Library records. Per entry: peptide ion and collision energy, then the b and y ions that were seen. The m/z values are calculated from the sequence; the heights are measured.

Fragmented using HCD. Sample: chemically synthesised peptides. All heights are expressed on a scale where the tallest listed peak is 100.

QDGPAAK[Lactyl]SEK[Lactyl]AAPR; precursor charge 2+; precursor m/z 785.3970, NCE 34
175.1190 24 y1
244.0928 9 b2
272.1717 97 y2
301.1143 4 b3
343.2088 20 y3
398.1670 2 b4
414.2459 16 y4
540.2413 5 b6
614.3621 19 y5
635.3435 11 y11(2+)
663.8542 7 y12(2+)
743.4046 16 y6
830.4366 100 y7
1030.5527 85 y8
1101.5898 69 y9
1172.6270 17 y10
1269.6797 14 y11
1326.7012 25 y12
1441.7281 6 y13

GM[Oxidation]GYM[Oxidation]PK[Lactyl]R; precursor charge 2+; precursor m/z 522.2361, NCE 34
175.1190 26 y1
205.0641 20 b2
262.0856 11 b3
310.1653 6 y4(2+)
375.2350 2 y2
425.1489 2 b4
472.2878 100 y3
493.7253 1 y7(2+)
572.1843 1 b5
619.3232 33 y4
782.3865 11 y5
839.4080 58 y6

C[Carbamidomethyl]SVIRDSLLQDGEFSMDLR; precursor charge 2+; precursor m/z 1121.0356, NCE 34
175.1190 25 y1
248.0699 6 b2
288.2030 100 y2
347.1384 11 b3
403.2299 2 y3
460.2224 2 b4
616.3235 4 b5
621.3025 3 y5
731.3505 10 b6
768.3709 8 y6
818.3825 2 b7
931.4666 3 b8
954.4349 35 y8
1044.5507 6 b9
1069.4619 5 y9
1172.6093 5 b10
1197.5205 5 y10
1287.6361 34 b11
1310.6045 5 y11
1473.7002 6 b13
1510.7206 7 y13
1625.7476 4 y14
1953.8680 18 b17

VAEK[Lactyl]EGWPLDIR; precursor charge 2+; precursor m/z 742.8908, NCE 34
171.1128 20 b2
175.1190 17 y1
288.2030 95 y2
300.1554 7 b3
403.2299 8 y3
500.2715 7 b4
516.3140 4 y4
593.3168 1 y9(2+)
613.3668 100 y5
629.3141 2 b5
686.3356 2 b6
799.4461 17 y6
856.4676 82 y7
872.4149 2 b7
969.4677 1 b8
985.5101 63 y8
1185.6262 22 y9
1314.6688 12 y10
1385.7059 5 y11

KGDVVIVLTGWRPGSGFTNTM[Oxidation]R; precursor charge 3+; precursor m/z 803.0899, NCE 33
175.1190 45 y1
186.1237 16 b2
301.1506 76 b3
393.1842 5 y6(2+)
400.2191 67 b4
499.2875 71 b5
542.2480 4 y10(2+)
612.3715 46 b6
620.2986 4 y11(2+)
662.8904 13 b12(2+)
711.4399 25 b7
713.3383 3 y12(2+)
741.8489 18 y13(2+)
792.3728 34 y14(2+)
824.5240 10 b8
848.9149 49 y15(2+)
898.4490 66 y16(2+)
925.5717 12 b9
954.9911 100 y17(2+)
982.5931 4 b10
986.4360 6 y9
993.0338 4 b19(2+)
1004.5253 62 y18(2+)
1054.0594 17 y19(2+)
1083.4888 23 y10
1111.5730 14 y20(2+)
1140.0837 37 y21(2+)

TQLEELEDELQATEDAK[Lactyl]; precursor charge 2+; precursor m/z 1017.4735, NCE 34
230.1135 100 b2
343.1976 28 b3
472.2402 13 b4
534.2406 4 y4
601.2828 7 b5
635.2883 12 y5
706.3254 13 y6
714.3668 4 b6
834.3840 7 y7
947.4680 5 y8
958.4364 4 b8
1076.5106 20 y9
1191.5376 34 y10
1320.5802 28 y11
1433.6642 23 y12
1562.7068 12 y13
1691.7494 11 y14
1804.8335 10 y15

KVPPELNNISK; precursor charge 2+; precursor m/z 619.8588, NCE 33
147.1128 10 y1
228.1707 3 b2
234.1448 13 y2
457.7507 15 y8(2+)
461.2718 1 y4
506.2771 100 y9(2+)
575.3148 2 y5
688.3988 4 y6
817.4414 4 y7
914.4942 22 y8
1011.5469 36 y9
1110.6154 2 y10

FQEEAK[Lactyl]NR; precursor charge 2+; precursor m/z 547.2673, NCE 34
175.1190 13 y1
276.1343 23 b2
280.6612 1 y4(2+)
289.1619 8 y2
405.1768 4 b3
473.7331 1 y7(2+)
489.2780 11 y3
534.2195 1 b4
560.3151 26 y4
689.3577 32 y5
818.4003 100 y6
946.4589 6 y7

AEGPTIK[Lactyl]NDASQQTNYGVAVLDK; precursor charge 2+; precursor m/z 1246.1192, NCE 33
147.1128 31 y1
258.1085 12 b3
262.1397 62 y2
375.2238 87 y3
456.2089 13 b5
474.2922 46 y4
545.3293 100 y5
569.2930 17 b6
701.4192 59 y7
864.4825 43 y8
978.5255 43 y9
998.4789 17 b9
1079.5731 41 y10
1207.6317 24 y11
1210.6006 11 y22(2+)
1335.6903 15 y12
1422.7223 48 y13
1493.7594 25 y14
1608.7864 24 y15
1722.8293 29 y16
1922.9454 25 y17

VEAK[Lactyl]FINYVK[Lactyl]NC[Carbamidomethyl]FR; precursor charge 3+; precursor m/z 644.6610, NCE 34
175.1190 83 y1
229.1183 98 b2
300.1554 26 b3
322.1874 34 y2
500.2715 69 b4
647.3399 100 b5
760.4240 46 b6
874.4669 45 b7
1037.5303 51 b8
1136.5986 6 b9

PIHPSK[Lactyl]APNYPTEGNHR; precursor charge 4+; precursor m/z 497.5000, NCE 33
175.1190 46 y1
211.1441 3 b2
242.1248 7 y4(2+)
306.6461 6 y5(2+)
312.1779 9 y2
348.2030 54 b3
357.1699 4 y6(2+)
366.7056 23 b6(2+)
395.5196 12 y10(3+)
402.2242 25 b7(2+)
405.6963 55 y7(2+)
426.2208 5 y3
450.7505 10 b8(2+)
483.2422 47 y4
487.2279 14 y8(2+)
507.7720 15 b9(2+)
521.2597 4 b14(3+)
589.3036 5 b10(2+)
592.7758 9 y10(2+)
612.2849 47 y5
713.3325 80 y6
732.4039 26 b6
781.3859 5 b14(2+)
803.4410 66 b7
810.3853 100 y7
973.4486 15 y8
1014.5367 15 b9